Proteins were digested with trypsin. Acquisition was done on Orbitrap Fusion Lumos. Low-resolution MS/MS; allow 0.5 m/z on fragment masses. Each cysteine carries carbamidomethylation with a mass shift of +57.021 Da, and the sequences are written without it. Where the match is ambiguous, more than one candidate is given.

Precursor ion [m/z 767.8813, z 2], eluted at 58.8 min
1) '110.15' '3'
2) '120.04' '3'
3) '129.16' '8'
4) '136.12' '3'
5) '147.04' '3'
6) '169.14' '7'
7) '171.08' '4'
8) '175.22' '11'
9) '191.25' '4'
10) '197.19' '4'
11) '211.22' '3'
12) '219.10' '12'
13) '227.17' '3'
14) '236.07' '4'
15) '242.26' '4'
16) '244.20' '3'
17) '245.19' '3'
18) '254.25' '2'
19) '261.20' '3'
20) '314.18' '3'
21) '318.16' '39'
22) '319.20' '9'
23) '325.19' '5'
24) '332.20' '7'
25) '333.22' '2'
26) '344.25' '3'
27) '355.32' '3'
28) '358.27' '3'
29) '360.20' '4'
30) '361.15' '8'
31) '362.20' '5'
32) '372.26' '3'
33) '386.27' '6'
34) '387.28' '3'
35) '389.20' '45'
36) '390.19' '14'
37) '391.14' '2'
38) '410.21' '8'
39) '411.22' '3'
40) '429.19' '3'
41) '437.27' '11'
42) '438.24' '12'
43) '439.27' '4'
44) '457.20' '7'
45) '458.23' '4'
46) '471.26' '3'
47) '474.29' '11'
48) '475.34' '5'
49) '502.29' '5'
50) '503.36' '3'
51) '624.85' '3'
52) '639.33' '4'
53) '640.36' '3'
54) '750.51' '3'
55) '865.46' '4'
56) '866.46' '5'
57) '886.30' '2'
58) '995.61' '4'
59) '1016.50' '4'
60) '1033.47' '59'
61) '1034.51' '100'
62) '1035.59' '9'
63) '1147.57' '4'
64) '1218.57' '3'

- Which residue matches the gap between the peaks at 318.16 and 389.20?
  A residue mass of 71.04, that of alanine (A), matches the observed gap of 71.04.

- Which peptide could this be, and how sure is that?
  GLM[Oxidation]AIPAPESDYVR [confident]

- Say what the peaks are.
  175.22 y_1; 437.27 y_3; 639.33 y_5; 865.46 y_7; 1033.47 y_9; 171.08 b_2; 318.16 b_3; 389.20 b_4; 502.29 b_5; 1016.50 y_9-NH3; 361.15 a_4; 474.29 a_5; 136.12 Imm-Y; 390.19 b_4 M+1

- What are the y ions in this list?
  y1, y3, y5, y7 and y9.

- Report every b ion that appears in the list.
  b2, b3, b4 and b5.

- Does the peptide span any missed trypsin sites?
  There are none.